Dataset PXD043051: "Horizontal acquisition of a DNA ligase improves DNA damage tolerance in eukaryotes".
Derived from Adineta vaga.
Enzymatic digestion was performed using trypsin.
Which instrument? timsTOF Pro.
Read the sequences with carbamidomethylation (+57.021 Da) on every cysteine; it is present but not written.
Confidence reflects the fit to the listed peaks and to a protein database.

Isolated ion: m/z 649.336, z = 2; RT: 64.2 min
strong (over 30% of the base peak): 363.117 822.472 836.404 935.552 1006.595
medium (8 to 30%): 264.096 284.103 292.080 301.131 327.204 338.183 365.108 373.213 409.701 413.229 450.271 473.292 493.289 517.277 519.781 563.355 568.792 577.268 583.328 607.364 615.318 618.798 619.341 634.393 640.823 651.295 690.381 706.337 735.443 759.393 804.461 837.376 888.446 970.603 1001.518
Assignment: CMALSTAIFVGK
Est. probability: 0.99
Explained intensity: 49%; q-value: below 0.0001; Order taken from the database: C1-M2, F9-K12
Peak identities:
450.271  y4
563.355  y5
634.393  y6
735.443  y7
822.472  y8
935.552  y9
1006.595  y10
292.080  b2
363.117  b3
804.461  y8-H2O
640.823  parent-NH3^2